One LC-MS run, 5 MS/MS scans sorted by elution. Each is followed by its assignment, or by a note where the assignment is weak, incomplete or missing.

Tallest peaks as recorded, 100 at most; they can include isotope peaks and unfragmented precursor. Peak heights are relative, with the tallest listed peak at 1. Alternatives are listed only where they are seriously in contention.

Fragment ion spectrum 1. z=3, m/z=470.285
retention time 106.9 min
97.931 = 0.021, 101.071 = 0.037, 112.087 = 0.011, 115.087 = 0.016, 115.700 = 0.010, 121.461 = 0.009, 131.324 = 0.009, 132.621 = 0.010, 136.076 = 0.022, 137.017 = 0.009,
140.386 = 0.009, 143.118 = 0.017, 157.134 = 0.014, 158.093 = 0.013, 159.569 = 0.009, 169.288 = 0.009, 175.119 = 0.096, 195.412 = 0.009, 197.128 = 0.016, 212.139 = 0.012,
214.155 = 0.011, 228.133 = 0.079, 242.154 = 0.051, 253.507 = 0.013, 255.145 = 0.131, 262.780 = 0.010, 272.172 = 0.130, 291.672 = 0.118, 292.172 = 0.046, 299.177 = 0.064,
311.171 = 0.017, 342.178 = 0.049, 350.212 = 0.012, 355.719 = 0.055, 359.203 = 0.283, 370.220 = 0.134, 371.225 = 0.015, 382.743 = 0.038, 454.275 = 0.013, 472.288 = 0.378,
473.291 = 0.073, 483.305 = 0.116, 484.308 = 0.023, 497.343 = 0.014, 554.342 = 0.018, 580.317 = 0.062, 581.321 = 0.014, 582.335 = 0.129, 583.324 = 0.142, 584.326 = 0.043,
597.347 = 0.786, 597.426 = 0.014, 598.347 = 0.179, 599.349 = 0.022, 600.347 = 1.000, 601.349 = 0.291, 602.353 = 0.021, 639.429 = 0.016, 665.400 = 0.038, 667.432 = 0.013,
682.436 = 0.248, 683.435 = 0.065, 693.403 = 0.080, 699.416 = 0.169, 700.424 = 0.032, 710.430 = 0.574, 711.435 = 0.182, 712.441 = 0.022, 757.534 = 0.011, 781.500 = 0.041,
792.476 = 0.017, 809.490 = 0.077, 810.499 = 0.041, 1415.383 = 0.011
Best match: [+43.0058]-RGILNLVQISPR
Confidence: 80%
Could also be: none
Matched peaks:
immonium Q 101.071
immonium R-NH3 112.087
y1-NH3 158.093
y1 175.119
y4-NH3++ 228.133
b4++ 242.154
y2-NH3 255.145
y2 272.172
y5-H2O++ 291.672
y5-H2O++ iso1 292.172
b5++ 299.177
y3-NH3 342.178
y6++ 350.212
b6++ 355.719
y3 359.203
b3 370.220
b3 iso1 371.225
y4-H2O 454.275
y4 472.288
y4 iso1 473.291
b4 483.305
b4 iso1 484.308
b5-NH3 580.317
b5-NH3 iso1 581.321
y5-H2O 582.335
y5-NH3 583.324
y5-NH3 iso1 584.326
b5 597.347
b5 iso1 598.347
b5 iso2 599.349
y5 600.347
y5 iso1 601.349
y5 iso2 602.353
a6 682.436
a6 iso1 683.435
b6-NH3 693.403
y6 699.416
y6 iso1 700.424
b6 710.430
b6 iso1 711.435
b6 iso2 712.441
b7-NH3 792.476

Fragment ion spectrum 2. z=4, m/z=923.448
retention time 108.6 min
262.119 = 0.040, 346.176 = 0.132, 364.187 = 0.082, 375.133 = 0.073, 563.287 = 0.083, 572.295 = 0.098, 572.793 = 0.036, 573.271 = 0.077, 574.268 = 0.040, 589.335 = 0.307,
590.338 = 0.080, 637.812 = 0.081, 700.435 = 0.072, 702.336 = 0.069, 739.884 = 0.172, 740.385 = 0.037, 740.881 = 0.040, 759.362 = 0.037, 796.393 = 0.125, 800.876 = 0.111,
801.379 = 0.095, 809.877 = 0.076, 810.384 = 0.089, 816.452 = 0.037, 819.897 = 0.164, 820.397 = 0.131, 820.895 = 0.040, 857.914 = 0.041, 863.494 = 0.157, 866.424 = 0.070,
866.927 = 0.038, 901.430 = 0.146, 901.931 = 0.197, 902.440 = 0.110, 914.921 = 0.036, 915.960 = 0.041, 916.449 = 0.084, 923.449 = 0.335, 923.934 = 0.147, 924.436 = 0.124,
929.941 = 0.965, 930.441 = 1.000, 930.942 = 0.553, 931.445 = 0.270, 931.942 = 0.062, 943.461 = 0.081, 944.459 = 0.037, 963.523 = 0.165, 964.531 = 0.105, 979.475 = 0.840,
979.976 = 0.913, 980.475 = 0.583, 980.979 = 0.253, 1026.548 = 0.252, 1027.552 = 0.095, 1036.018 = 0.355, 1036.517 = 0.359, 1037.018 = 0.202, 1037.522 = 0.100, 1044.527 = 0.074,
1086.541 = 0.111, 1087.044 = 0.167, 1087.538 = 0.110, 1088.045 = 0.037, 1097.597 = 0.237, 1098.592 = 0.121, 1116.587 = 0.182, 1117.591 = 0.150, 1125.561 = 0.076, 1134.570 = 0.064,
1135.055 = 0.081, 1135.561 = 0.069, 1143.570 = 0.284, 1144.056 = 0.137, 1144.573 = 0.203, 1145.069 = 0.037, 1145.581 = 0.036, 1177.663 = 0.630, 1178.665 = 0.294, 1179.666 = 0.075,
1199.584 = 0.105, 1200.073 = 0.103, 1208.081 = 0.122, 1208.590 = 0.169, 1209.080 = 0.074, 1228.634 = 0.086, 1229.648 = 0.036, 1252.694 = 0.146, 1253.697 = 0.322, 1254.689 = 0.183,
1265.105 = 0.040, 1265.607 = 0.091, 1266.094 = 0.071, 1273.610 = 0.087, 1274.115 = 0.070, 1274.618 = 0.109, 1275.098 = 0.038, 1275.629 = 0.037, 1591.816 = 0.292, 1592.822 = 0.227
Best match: TKHENSVFTVMENTLVGYC[+57.0215]PVTYTTLNERER as its M+2 isotope
Confidence: 90%
Could also be: none
Elemental formula: C159H250N44O53S2
Share of listed intensity explained: 66%
Matched peaks:
internal VTY-H2O 346.176
internal VTY 364.187
internal MEN 375.133
b10-H2O++ 563.287
b10++ 572.295
b10++ iso1 572.793
b11++ 637.812
b12++ 702.336
y12++ 739.884
y12++ iso1 740.385
y12++ iso2 740.881
b13++ 759.362
b7 796.393
b14-H2O++ 800.876
b14-H2O++ iso1 801.379
b14++ 809.877
b14++ iso1 810.384
y13++ 819.897
y13++ iso1 820.397
y13++ iso2 820.895
b15-NH3++ 857.914
b15++ 866.424
b15++ iso1 866.927
y14++ 901.430
y14++ iso1 901.931
y14++ iso2 902.440
b16++ 915.960
y15++ 929.941
y15++ iso1 930.441
y15++ iso2 930.942
y15++ iso3 931.445
b8 943.461
b8 iso1 944.459
y16++ 979.475
y16++ iso1 979.976
y16++ iso2 980.475
y16++ iso3 980.979
y17++ 1036.018
y17++ iso1 1036.517
y17++ iso2 1037.018
y17++ iso3 1037.522
b9 1044.527
y18++ 1086.541
y18++ iso1 1087.044
y18++ iso2 1087.538
y18++ iso3 1088.045
b10-H2O 1125.561
y19-H2O++ 1134.570
y19-NH3++ 1135.055
y19-NH3++ iso1 1135.561
b10 1143.570
b10 iso1 1144.573
b10 iso2 1145.581
y20-NH3++ 1199.584
y20++ 1208.081
y20++ iso1 1208.590
y21-NH3++ 1265.105
y10-NH3 1265.607
y21++ 1273.610
y21++ iso1 1274.115
y21++ iso2 1274.618

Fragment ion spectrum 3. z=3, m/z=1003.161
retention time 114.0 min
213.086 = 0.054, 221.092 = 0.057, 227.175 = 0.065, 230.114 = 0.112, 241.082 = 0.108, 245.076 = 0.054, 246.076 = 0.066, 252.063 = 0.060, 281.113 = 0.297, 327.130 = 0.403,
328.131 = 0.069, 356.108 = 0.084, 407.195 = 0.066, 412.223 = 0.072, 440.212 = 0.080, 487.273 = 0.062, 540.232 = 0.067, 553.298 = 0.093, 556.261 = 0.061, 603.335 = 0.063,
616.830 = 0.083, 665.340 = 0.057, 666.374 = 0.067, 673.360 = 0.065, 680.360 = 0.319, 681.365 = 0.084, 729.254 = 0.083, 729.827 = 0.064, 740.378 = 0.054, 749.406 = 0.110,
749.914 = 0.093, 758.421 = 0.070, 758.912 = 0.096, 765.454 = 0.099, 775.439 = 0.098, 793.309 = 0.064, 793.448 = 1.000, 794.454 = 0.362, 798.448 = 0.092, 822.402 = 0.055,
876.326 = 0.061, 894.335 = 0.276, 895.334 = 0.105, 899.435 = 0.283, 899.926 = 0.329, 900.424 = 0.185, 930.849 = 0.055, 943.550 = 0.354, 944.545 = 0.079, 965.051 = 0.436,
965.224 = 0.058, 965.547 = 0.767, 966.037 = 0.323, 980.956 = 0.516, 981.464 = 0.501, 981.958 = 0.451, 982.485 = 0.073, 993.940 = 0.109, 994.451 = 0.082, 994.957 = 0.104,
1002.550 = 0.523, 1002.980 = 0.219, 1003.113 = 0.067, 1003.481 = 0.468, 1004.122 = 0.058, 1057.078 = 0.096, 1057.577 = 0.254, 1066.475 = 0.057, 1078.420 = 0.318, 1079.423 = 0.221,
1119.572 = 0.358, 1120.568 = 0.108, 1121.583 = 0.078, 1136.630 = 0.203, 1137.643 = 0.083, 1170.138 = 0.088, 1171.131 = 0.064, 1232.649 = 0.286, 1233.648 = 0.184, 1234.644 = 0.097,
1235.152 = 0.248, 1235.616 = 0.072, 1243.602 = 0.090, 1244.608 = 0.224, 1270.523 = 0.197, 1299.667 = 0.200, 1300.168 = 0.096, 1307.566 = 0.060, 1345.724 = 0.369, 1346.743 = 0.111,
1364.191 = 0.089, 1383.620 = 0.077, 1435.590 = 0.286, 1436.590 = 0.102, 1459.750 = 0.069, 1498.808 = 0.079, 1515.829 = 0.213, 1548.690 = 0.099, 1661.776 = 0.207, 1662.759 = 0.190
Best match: not identified

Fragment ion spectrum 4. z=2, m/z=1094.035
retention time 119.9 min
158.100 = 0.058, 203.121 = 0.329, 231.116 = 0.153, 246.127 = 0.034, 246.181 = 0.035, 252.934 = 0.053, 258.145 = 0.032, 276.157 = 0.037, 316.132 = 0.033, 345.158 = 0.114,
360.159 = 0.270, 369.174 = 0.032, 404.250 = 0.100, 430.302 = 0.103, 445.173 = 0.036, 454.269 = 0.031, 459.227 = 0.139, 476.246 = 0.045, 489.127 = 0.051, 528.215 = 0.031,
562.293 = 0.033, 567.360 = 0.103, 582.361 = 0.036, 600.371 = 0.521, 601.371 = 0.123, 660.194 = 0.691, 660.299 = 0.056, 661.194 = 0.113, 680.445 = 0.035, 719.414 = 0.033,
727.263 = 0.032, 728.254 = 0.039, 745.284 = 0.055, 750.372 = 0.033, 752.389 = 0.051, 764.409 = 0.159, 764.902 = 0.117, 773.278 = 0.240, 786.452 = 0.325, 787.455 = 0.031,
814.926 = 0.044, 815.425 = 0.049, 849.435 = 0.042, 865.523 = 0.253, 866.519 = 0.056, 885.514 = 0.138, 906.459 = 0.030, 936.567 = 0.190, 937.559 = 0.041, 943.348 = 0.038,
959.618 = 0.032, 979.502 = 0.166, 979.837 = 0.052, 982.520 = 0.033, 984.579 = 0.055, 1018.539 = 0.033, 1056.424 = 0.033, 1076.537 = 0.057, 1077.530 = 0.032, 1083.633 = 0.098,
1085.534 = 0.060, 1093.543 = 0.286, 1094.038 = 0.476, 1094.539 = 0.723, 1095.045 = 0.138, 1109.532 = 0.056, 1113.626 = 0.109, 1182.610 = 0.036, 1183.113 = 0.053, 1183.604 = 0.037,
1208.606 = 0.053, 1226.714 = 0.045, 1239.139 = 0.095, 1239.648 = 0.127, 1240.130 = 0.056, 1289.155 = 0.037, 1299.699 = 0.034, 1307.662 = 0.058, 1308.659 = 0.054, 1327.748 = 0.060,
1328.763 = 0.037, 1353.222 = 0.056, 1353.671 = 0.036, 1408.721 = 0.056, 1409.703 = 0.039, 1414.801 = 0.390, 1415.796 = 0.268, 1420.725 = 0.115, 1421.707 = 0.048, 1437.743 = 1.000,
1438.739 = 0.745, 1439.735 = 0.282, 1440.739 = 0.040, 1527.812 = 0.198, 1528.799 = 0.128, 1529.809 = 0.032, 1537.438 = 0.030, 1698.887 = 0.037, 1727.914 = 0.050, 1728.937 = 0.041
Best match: C[+39.9949]SEENGISTLEVVWPVKEK
Confidence: 70%
Could also be: none
Matched peaks:
y2-H2O 258.145
y2 276.157
y3 404.250
internal PVKE 454.269
b4 489.127
y5-H2O 582.361
y5 600.371
y5 iso1 601.371
b6 660.194
b6 iso1 661.194
a7 745.284
b7 773.278
y6 786.452
y6 iso1 787.455
y7 885.514
b9-H2O 943.348
y8 984.579
b10-H2O 1056.424
precursor-NH3++ 1085.534
precursor++ 1094.038
precursor++ iso1 1094.539
precursor++ iso2 1095.045
y9 1113.626
y10 1226.714
y11 1327.748
y11 iso1 1328.763
y12 1414.801
y12 iso1 1415.796

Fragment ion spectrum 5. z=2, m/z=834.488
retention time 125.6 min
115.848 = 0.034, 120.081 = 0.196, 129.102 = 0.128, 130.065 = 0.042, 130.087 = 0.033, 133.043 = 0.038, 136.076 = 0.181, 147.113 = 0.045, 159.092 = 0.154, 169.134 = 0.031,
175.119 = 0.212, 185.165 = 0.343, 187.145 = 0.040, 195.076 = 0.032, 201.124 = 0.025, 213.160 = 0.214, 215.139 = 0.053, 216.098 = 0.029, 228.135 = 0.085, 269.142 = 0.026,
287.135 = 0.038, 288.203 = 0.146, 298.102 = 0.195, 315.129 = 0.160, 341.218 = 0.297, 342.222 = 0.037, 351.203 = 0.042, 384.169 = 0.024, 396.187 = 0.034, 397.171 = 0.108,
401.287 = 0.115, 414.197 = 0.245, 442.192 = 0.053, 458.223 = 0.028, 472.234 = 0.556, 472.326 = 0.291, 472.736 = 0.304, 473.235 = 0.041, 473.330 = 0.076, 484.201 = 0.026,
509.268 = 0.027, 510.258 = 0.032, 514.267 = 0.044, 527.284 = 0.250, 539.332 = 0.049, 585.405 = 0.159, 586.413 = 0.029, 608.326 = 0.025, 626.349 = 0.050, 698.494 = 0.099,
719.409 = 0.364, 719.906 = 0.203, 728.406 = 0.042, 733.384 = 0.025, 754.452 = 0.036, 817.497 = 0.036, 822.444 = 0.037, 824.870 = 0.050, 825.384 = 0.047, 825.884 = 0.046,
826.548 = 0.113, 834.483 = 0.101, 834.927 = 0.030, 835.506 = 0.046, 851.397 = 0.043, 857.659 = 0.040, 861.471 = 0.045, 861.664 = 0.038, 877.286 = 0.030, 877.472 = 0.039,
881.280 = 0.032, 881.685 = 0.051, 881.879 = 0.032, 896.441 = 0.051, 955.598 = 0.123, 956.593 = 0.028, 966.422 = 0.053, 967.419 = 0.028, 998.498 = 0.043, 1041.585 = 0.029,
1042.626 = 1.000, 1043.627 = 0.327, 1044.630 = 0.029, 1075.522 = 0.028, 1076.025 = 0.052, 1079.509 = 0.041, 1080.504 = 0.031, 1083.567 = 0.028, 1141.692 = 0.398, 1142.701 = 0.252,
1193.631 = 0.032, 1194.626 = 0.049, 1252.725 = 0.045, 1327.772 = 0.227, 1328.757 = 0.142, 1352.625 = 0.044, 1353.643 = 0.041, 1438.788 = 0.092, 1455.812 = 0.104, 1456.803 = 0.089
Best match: IVQE[+57.0215]VSEQLIALLR
Confidence: 90%
Could also be: none
Elemental formula: C74H130N20O23
Share of listed intensity explained: 62%
Matched peaks:
y1 175.119
a2 185.165
b2 213.160
internal VQ 228.135
internal QE[+57.0215]-CO 287.135
y2 288.203
internal QE[+57.0215] 315.129
b3 341.218
b3 iso1 342.222
internal VQE[+57.0215]-H2O 396.187
y3 401.287
internal VQE[+57.0215] 414.197
internal SEQL 458.223
y4 472.326
y4 iso1 473.330
b4-H2O 509.268
b4-NH3 510.258
b4 527.284
y5 585.405
y5 iso1 586.413
b5 626.349
y6 698.494
y12-H2O++ 719.409
y12-H2O++ iso1 719.906
y12++ 728.406
y7 826.548
precursor++ 834.483
y8 955.598
y8 iso1 956.593
y9 1042.626
y9 iso1 1043.627
y9 iso2 1044.630
b9 1083.567
y10 1141.692
y10 iso1 1142.701
y11 1327.772
y12-NH3 1438.788
y12 1455.812
y12 iso1 1456.803

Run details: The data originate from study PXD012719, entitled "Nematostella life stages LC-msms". The sample is from Nematostella vectensis. Cleavage enzyme: trypsin. Run on Q Exactive, fragmented with HCD.